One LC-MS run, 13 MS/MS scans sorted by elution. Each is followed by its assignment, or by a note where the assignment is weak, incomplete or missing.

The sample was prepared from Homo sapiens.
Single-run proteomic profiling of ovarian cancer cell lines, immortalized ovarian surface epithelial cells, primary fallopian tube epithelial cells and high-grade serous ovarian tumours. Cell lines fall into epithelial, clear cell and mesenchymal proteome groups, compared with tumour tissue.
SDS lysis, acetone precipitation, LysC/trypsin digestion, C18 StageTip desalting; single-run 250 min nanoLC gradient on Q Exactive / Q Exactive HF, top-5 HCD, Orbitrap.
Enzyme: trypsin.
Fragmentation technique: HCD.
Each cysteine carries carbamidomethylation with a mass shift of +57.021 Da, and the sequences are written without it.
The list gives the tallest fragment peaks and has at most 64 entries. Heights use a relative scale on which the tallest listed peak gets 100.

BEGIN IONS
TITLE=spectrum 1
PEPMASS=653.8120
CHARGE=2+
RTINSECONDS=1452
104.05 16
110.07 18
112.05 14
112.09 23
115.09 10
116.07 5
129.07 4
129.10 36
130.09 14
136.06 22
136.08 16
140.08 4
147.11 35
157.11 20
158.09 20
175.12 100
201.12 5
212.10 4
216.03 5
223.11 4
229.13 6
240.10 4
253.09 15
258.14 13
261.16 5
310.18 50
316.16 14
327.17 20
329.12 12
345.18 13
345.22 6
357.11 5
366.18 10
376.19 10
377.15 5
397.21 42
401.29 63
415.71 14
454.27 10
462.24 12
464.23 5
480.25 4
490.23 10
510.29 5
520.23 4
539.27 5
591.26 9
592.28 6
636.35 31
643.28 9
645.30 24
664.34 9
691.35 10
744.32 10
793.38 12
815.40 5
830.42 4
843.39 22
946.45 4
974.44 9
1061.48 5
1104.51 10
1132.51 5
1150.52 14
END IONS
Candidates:
1. RNNEETVMSAR (prob. 0.99)
Error: -0.1 ppm
Matched intensity: 36%
Protein: Nuclear speckle splicing regulatory protein 1 (NSRP1, Q9H0G5)
Ions assigned: 175.12 -> y1+ | 464.23 -> y4+ | 664.34 -> y6+ | 793.38 -> y7+ | 1150.52 -> y10+ | 643.28 -> b5+ | 744.32 -> b6+ | 843.39 -> b7+ | 974.44 -> b8+ | 1061.48 -> b9+ | 1132.51 -> b10+ | 157.11 -> y1-H2O+ | 158.09 -> y1-NH3+ | 229.13 -> y2-NH3+ | 316.16 -> y3-NH3+ | 815.40 -> a7+ | 1104.51 -> a10+ | 645.30 -> precursor-NH3++ | 104.05 -> imm. M | 112.09 -> imm. R-NH3

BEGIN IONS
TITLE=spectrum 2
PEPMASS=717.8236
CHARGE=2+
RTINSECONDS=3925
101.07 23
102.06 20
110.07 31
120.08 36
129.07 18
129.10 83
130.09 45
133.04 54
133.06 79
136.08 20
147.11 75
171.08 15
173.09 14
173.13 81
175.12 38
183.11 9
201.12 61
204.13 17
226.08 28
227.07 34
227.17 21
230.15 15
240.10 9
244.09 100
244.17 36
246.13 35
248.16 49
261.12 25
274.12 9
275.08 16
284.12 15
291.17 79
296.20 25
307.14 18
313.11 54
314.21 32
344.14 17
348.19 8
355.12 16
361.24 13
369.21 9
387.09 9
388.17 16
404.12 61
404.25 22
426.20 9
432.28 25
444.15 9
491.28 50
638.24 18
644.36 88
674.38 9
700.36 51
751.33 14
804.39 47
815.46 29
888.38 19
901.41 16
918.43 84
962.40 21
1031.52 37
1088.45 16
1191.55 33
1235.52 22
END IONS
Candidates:
1. DQCLNCPDAITK (prob. 0.99)
Error: +3.3 ppm
Matched intensity: 46%
Protein: Zinc finger protein basonuclin-1 (BNC1, Q01954)
Ions assigned: 147.11 -> y1+ | 248.16 -> y2+ | 361.24 -> y3+ | 432.28 -> y4+ | 644.36 -> y6+ | 804.39 -> y7+ | 918.43 -> y8+ | 1031.52 -> y9+ | 1191.55 -> y10+ | 244.09 -> b2+ | 404.12 -> b3+ | 129.10 -> y1-H2O+ | 130.09 -> y1-NH3+ | 230.15 -> y2-H2O+ | 901.41 -> y8-NH3+ | 226.08 -> b2-H2O+ | 227.07 -> b2-NH3+ | 387.09 -> b3-NH3+ | 284.12 -> int(PDA) | 388.17 -> int(CLN) | 444.15 -> int(CPDA) | 101.07 -> imm. Q | 133.04 -> imm. C(cam)

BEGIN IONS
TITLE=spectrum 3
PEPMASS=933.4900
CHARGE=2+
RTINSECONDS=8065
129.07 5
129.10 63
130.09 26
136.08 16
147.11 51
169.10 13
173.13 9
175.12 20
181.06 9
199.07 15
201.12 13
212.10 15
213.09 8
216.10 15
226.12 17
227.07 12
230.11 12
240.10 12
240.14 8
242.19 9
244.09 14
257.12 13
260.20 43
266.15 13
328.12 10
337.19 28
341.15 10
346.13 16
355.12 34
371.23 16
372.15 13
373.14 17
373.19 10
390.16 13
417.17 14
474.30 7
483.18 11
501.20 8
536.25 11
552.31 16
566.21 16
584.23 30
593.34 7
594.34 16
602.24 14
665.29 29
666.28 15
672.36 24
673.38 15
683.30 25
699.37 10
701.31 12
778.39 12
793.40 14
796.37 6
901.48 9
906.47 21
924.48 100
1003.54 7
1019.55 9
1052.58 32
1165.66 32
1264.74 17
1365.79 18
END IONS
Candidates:
1. EDQQTVLKPQFYEIK (prob. 0.99)
Error: +4.5 ppm
Matched intensity: 67%
Protein: Nucleolar protein 10 (NOL10, Q9BSC4)
Ions assigned: 147.11 -> y1+ | 260.20 -> y2+ | 552.31 -> y4+ | 699.37 -> y5+ | 924.48 -> y7+ | 1052.58 -> y8+ | 1165.66 -> y9+ | 1264.74 -> y10+ | 1365.79 -> y11+ | 373.14 -> b3+ | 501.20 -> b4+ | 602.24 -> b5+ | 701.31 -> b6+ | 129.10 -> y1-H2O+ | 130.09 -> y1-NH3+ | 242.19 -> y2-H2O+ | 371.23 -> y3-H2O+ | 906.47 -> y7-H2O+ | 227.07 -> b2-H2O+ | 355.12 -> b3-H2O+ | 483.18 -> b4-H2O+ | 584.23 -> b5-H2O+ | 683.30 -> b6-H2O+ | 173.13 -> int(TV-CO) | 201.12 -> int(TV) | 212.10 -> int(QT-H2O) | 216.10 -> int(DQ-CO) | 226.12 -> int(PQ) | 230.11 -> int(QT) | 244.09 -> int(DQ) | 257.12 -> int(QQ) | 372.15 -> int(DQQ) | 373.19 -> int(PQF) | 536.25 -> int(PQFY) | 136.08 -> imm. Y

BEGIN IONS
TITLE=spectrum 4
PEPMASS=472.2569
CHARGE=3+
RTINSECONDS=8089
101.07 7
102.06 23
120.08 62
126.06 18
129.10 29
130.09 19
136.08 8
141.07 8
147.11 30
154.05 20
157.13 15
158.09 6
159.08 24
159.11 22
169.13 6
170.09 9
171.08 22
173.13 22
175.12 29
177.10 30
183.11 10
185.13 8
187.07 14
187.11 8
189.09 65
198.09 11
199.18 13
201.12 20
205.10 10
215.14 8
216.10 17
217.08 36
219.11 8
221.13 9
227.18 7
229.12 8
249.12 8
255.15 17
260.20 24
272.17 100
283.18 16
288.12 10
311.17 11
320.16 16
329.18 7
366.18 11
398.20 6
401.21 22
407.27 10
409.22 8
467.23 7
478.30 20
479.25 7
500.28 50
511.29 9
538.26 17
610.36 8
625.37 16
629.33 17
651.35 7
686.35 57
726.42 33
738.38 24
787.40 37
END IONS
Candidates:
1. GGTLLSVTGEVEPR (prob. 0.99)
Error: +1.8 ppm
Matched intensity: 35%
Ions assigned: 175.12 -> y1+ | 272.17 -> y2+ | 401.21 -> y3+ | 500.28 -> y4+ | 629.33 -> y5+ | 686.35 -> y6+ | 787.40 -> y7+ | 216.10 -> b3+ | 329.18 -> b4+ | 158.09 -> y1-NH3+ | 255.15 -> y2-NH3+ | 198.09 -> b3-H2O+ | 311.17 -> b4-H2O+ | 511.29 -> b6-H2O+ | 610.36 -> b7-H2O+ | 288.12 -> int(TGE) | 102.06 -> imm. E

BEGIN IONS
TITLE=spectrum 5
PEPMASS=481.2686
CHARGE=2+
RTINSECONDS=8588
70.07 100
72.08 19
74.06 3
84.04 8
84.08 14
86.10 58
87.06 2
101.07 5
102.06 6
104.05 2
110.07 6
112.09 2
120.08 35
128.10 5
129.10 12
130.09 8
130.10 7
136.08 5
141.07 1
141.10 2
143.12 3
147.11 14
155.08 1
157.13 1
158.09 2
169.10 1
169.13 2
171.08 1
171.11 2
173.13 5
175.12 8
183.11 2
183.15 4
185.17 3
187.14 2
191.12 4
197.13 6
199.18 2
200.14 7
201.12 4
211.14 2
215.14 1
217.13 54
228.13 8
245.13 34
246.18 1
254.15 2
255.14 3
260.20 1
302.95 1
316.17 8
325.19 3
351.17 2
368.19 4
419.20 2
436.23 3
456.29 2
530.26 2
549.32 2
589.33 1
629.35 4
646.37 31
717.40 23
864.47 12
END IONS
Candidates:
1. PFAPLNFR (prob. 0.99)
Error: +4.7 ppm
Matched intensity: 70%
Protein: Histone-lysine N-methyltransferase, H3 lysine-79 specific (DOT1L, Q8TEK3)
Ions assigned: 175.12 -> y1+ | 436.23 -> y3+ | 549.32 -> y4+ | 646.37 -> y5+ | 717.40 -> y6+ | 864.47 -> y7+ | 245.13 -> b2+ | 316.17 -> b3+ | 158.09 -> y1-NH3+ | 419.20 -> y3-NH3+ | 629.35 -> y5-NH3+ | 217.13 -> a2+ | 141.10 -> int(AP-CO) | 169.10 -> int(AP) | 183.15 -> int(PL-CO) | 200.14 -> int(LN-CO) | 211.14 -> int(PL) | 228.13 -> int(LN) | 325.19 -> int(PLN) | 70.07 -> imm. P | 86.10 -> imm. L/I | 87.06 -> imm. N | 112.09 -> imm. R-NH3 | 120.08 -> imm. F

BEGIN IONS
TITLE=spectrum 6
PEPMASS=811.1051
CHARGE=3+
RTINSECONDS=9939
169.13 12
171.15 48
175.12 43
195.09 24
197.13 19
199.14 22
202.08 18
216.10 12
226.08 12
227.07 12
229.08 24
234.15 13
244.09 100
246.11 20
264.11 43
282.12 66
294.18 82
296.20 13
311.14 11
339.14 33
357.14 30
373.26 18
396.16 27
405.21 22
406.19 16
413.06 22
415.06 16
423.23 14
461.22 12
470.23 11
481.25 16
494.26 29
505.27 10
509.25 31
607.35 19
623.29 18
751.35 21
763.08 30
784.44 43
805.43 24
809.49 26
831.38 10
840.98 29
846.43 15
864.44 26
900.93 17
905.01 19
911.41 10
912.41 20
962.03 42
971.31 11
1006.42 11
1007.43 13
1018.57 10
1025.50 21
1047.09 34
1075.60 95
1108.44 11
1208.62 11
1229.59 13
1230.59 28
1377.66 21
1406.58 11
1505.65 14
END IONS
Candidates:
1. SGHGGLNQLGGAFVNGRPLPEVVR (prob. 0.90)
Error: +2.2 ppm
Matched intensity: 50%
Protein: Paired box protein Pax-8 (PAX8, Q06710)
Ions assigned: 175.12 -> y1+ | 373.26 -> y3+ | 809.49 -> y7+ | 784.44 -> y15++ | 840.98 -> y16++ | 905.01 -> y17++ | 962.03 -> y18++ | 1018.57 -> y19++ | 1047.09 -> y20++ | 1075.60 -> y21++ | 763.08 -> y22+++ | 282.12 -> b3+ | 339.14 -> b4+ | 396.16 -> b5+ | 509.25 -> b6+ | 623.29 -> b7+ | 751.35 -> b8+ | 864.44 -> b9+ | 264.11 -> b3-H2O+ | 481.25 -> a6+ | 805.43 -> precursor-NH3+++ | 171.15 -> int(VV-CO) | 195.09 -> int(GH) | 199.14 -> int(VV)

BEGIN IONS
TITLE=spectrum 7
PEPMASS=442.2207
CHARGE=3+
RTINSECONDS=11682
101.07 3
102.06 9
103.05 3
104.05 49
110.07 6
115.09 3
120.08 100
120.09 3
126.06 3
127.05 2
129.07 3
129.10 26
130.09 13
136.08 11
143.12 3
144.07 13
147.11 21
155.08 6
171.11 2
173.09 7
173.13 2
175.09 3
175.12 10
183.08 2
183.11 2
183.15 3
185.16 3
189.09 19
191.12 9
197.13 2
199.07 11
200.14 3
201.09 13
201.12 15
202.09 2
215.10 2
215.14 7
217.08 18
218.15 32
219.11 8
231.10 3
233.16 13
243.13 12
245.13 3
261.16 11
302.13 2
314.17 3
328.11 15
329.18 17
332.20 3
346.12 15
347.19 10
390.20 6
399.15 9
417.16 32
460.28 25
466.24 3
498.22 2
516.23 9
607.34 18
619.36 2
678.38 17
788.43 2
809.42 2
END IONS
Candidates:
1. DTEAVMAFLEAK (prob. 0.99)
Error: +1.7 ppm
Matched intensity: 87%
Protein: Centrosomal protein of 170 kDa (CEP170, Q5SW79)
Ions assigned: 147.11 -> y1+ | 218.15 -> y2+ | 347.19 -> y3+ | 460.28 -> y4+ | 607.34 -> y5+ | 678.38 -> y6+ | 809.42 -> y7+ | 217.08 -> b2+ | 346.12 -> b3+ | 417.16 -> b4+ | 516.23 -> b5+ | 129.10 -> y1-H2O+ | 130.09 -> y1-NH3+ | 200.14 -> y2-H2O+ | 201.12 -> y2-NH3+ | 329.18 -> y3-H2O+ | 199.07 -> b2-H2O+ | 328.11 -> b3-H2O+ | 399.15 -> b4-H2O+ | 498.22 -> b5-H2O+ | 189.09 -> a2+ | 143.12 -> int(AV-CO) | 171.11 -> int(AV) | 173.09 -> int(EA-CO) | 183.08 -> int(EA-H2O) | 191.12 -> int(AF-CO) | 201.09 -> int(EA) | 215.14 -> int(LE-CO) | 219.11 -> int(AF) | 231.10 -> int(TE) | 233.16 -> int(FL-CO) | 243.13 -> int(LE) | 261.16 -> int(FL) | 302.13 -> int(TEA) | 314.17 -> int(LEA) | 332.20 -> int(AFL) | 390.20 -> int(FLE) | 102.06 -> imm. E | 104.05 -> imm. M | 120.08 -> imm. F | 202.09 -> int(EA) M+1

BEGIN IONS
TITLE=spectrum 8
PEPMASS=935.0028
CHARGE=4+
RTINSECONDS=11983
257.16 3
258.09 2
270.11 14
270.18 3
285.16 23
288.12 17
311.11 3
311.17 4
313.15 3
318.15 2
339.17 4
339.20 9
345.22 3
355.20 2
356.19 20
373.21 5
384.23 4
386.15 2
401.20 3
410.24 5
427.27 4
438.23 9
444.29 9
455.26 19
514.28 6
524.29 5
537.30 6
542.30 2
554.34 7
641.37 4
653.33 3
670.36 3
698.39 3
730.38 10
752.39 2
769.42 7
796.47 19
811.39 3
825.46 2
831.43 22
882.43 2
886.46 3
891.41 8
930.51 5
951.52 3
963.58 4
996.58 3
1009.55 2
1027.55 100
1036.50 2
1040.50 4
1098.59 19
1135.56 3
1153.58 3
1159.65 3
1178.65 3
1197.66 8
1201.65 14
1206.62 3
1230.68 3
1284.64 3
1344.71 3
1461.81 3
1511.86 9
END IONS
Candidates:
1. ANVAVVSGAPLQGQLVARPSSINYM[Oxidation]VAPVTGNDVGIR (prob. 0.90)
Error: +2.4 ppm
Matched intensity: 69%
Protein: Syntenin-1 (SDCBP, O00560)
Ions assigned: 345.22 -> y3+ | 444.29 -> y4+ | 730.38 -> y7+ | 831.43 -> y8+ | 930.51 -> y9+ | 1027.55 -> y10+ | 514.28 -> y10++ | 1098.59 -> y11+ | 1197.66 -> y12+ | 1344.71 -> y13+ | 285.16 -> b3+ | 356.19 -> b4+ | 455.26 -> b5+ | 554.34 -> b6+ | 641.37 -> b7+ | 698.39 -> b8+ | 769.42 -> b9+ | 427.27 -> y4-NH3+ | 542.30 -> y5-NH3+ | 1009.55 -> y10-H2O+ | 339.17 -> b4-NH3+ | 438.23 -> b5-NH3+ | 537.30 -> b6-NH3+ | 752.39 -> b9-NH3+ | 257.16 -> a3+ | 270.18 -> int(VAV) | 311.11 -> int(YM[Oxidation]) | 313.15 -> int(SGAP) | 318.15 -> int(M[Oxidation]VA) | 339.20 -> int(PLQ) | 355.20 -> int(PVTG) | 384.23 -> int(NVAV) | 410.24 -> int(APLQ) | 524.29 -> int(PLQGQ)

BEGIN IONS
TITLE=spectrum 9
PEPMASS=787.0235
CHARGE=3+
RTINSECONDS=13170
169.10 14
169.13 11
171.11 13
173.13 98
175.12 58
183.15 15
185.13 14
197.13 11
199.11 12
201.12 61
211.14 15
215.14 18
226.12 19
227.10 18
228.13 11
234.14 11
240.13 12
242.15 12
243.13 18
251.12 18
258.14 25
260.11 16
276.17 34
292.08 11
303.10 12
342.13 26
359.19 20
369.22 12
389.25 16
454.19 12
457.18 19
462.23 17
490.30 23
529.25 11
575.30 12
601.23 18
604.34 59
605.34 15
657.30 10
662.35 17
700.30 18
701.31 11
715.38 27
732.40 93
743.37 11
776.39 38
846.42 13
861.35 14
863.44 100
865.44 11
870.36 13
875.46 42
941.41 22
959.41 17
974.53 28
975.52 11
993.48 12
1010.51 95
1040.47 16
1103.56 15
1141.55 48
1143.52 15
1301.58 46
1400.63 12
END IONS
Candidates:
1. SLGTPEDGMAVCMFMQNTLTR (prob. 0.99)
Error: +0.4 ppm
Matched intensity: 68%
Protein: Ethylmalonyl-CoA decarboxylase (ECHDC1, Q9NTX5)
Ions assigned: 175.12 -> y1+ | 276.17 -> y2+ | 389.25 -> y3+ | 490.30 -> y4+ | 604.34 -> y5+ | 732.40 -> y6+ | 863.44 -> y7+ | 1010.51 -> y8+ | 1141.55 -> y9+ | 1301.58 -> y10+ | 701.31 -> y18+++ | 201.12 -> b2+ | 258.14 -> b3+ | 359.19 -> b4+ | 959.41 -> b10+ | 715.38 -> y6-NH3+ | 846.42 -> y7-NH3+ | 993.48 -> y8-NH3+ | 240.13 -> b3-H2O+ | 870.36 -> b9-H2O+ | 941.41 -> b10-H2O+ | 1040.47 -> b11-H2O+ | 173.13 -> a2+ | 171.11 -> int(LG) | 197.13 -> int(TL-H2O) | 199.11 -> int(TP) | 215.14 -> int(TL) | 227.10 -> int(PE) | 260.11 -> int(VC) | 292.08 -> int(CM) | 342.13 -> int(PED) | 601.23 -> int(PEDGMA)

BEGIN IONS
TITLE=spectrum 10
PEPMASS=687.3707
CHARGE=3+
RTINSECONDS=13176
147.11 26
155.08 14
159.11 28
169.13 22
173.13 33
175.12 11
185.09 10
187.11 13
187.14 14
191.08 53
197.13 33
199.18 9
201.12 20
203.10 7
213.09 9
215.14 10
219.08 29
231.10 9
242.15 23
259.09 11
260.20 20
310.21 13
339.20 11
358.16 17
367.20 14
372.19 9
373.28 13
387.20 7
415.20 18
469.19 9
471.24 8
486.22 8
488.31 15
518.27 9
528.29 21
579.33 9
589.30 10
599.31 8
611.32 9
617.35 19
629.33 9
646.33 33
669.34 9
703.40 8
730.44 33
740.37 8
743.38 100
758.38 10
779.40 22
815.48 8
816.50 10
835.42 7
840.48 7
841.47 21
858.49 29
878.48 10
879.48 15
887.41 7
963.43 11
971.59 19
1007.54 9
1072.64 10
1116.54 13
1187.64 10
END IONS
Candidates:
1. M[Oxidation]APVITEETTLQLEDIIK (prob. 0.99)
Error: +7.0 ppm
Matched intensity: 42%
Protein: U3 small nucleolar ribonucleoprotein protein MPP10 (MPHOSPH10, O00566)
Ions assigned: 147.11 -> y1+ | 260.20 -> y2+ | 373.28 -> y3+ | 187.14 -> y3++ | 488.31 -> y4+ | 617.35 -> y5+ | 730.44 -> y6+ | 858.49 -> y7+ | 971.59 -> y8+ | 219.08 -> b2+ | 415.20 -> b4+ | 528.29 -> b5+ | 629.33 -> b6+ | 758.38 -> b7+ | 887.41 -> b8+ | 840.48 -> y7-H2O+ | 841.47 -> y7-NH3+ | 155.08 -> b2-CH4SO+ | 611.32 -> b6-H2O+ | 740.37 -> b7-H2O+ | 191.08 -> a2+ | 310.21 -> int(PVI) | 358.16 -> int(LED) | 471.24 -> int(LEDI) | 486.22 -> int(QLED)

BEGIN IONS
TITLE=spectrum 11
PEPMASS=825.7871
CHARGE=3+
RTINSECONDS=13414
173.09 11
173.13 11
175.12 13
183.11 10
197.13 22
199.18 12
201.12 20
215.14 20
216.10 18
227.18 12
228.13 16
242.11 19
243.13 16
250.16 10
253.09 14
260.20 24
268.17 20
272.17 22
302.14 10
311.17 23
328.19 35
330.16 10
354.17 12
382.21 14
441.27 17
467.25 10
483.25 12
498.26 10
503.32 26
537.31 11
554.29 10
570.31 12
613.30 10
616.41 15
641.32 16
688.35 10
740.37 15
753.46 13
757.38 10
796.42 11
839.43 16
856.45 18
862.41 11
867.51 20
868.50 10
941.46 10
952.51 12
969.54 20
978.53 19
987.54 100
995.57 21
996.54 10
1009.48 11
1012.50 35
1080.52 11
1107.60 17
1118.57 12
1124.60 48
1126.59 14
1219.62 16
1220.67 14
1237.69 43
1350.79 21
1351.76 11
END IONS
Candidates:
1. APVNTAELTDLLIQ[Deamidated]QNHIGSVIK (prob. 0.45)
2. APVNTAELTDLLIQQ[Deamidated]NHIGSVIK (prob. 0.35)
3. APVNTAELTDLLIQQN[Deamidated]HIGSVIK (prob. 0.15)
The peaks do not settle the modification site.
Protein: BRCA2 and CDKN1A-interacting protein (BCCIP, Q9P287)
Ions assigned for the leading candidate: 260.20 -> y2+ | 503.32 -> y5+ | 616.41 -> y6+ | 753.46 -> y7+ | 867.51 -> y8+ | 995.57 -> y9+ | 1124.60 -> y10+ | 1237.69 -> y11+ | 1350.79 -> y12+ | 268.17 -> b3+ | 382.21 -> b4+ | 483.25 -> b5+ | 554.29 -> b6+ | 796.42 -> b8+ | 1012.50 -> b10+ | 1351.76 -> b13+ | 215.14 -> y4-NH3++ | 978.53 -> y9-NH3+ | 1107.60 -> y10-NH3+ | 250.16 -> b3-H2O+ | 1220.67 -> b12-H2O+ | 302.14 -> int(TAE) | 311.17 -> int(PVN) | 330.16 -> int(LTD)

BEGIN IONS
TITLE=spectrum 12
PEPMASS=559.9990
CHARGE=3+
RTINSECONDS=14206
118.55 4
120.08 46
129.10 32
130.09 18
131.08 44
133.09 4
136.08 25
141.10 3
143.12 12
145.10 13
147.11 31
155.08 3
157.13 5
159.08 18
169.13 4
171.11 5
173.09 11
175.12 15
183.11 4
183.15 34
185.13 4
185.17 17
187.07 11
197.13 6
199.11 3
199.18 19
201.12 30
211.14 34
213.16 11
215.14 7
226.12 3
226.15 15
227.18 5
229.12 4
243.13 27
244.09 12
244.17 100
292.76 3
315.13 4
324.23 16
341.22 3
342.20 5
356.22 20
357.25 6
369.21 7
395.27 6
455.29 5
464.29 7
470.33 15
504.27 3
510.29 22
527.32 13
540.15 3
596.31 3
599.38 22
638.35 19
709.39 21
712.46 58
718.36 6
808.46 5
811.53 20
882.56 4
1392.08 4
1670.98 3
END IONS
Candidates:
1. SAPLIADQAVLQ[Deamidated]LLPK (prob. 0.99)
Error: +2.3 ppm
Matched intensity: 53%
Protein: Neutral cholesterol ester hydrolase 1 (NCEH1, Q6PIU2)
Ions assigned: 147.11 -> y1+ | 244.17 -> y2+ | 357.25 -> y3+ | 470.33 -> y4+ | 599.38 -> y5+ | 712.46 -> y6+ | 811.53 -> y7+ | 882.56 -> y8+ | 159.08 -> b2+ | 369.21 -> b4+ | 129.10 -> y1-H2O+ | 130.09 -> y1-NH3+ | 226.15 -> y2-H2O+ | 464.29 -> b5-H2O+ | 131.08 -> a2+ | 341.22 -> a4+ | 315.13 -> int(ADQ) | 324.23 -> int(PLI) | 342.20 -> int(VLQ[Deamidated]) | 356.22 -> int(LQ[Deamidated]L) | 395.27 -> int(APLI) | 455.29 -> int(VLQ[Deamidated]L) | 510.29 -> int(PLIAD) | 638.35 -> int(PLIADQ)

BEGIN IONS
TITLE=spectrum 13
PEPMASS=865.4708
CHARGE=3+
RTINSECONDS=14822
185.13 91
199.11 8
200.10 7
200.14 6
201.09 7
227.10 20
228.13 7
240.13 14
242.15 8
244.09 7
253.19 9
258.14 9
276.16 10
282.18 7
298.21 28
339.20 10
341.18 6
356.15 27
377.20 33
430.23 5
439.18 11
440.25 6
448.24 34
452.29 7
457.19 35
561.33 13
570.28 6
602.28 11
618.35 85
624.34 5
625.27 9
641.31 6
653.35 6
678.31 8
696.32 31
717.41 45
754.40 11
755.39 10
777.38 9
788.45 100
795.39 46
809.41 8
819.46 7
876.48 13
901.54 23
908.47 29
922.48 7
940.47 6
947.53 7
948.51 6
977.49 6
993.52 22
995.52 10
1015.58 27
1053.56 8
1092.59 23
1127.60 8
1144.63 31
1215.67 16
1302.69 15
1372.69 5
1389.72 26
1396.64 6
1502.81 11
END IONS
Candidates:
1. ALLPEETPAAVLSSAENIAVGLATEK (prob. 0.99)
Error: +2.1 ppm
Matched intensity: 75%
Protein: Codanin-1 (CDAN1, Q8IWY9)
Ions assigned: 276.16 -> y2+ | 377.20 -> y3+ | 448.24 -> y4+ | 561.33 -> y5+ | 618.35 -> y6+ | 717.41 -> y7+ | 788.45 -> y8+ | 901.54 -> y9+ | 1015.58 -> y10+ | 1144.63 -> y11+ | 1215.67 -> y12+ | 1302.69 -> y13+ | 1389.72 -> y14+ | 1502.81 -> y15+ | 185.13 -> b2+ | 298.21 -> b3+ | 653.35 -> b6+ | 754.40 -> b7+ | 922.48 -> b9+ | 993.52 -> b10+ | 1092.59 -> b11+ | 258.14 -> y2-H2O+ | 430.23 -> y4-H2O+ | 1127.60 -> y11-NH3+ | 1372.69 -> y14-NH3+ | 199.11 -> int(TP) | 200.14 -> int(NI-CO) | 201.09 -> int(AE) | 227.10 -> int(PE) | 228.13 -> int(NI) | 240.13 -> int(PAA) | 242.15 -> int(AAV) | 244.09 -> int(EN) | 339.20 -> int(PAAV) | 341.18 -> int(TPAA) | 356.15 -> int(PEE) | 452.29 -> int(PAAVL) | 457.19 -> int(PEET)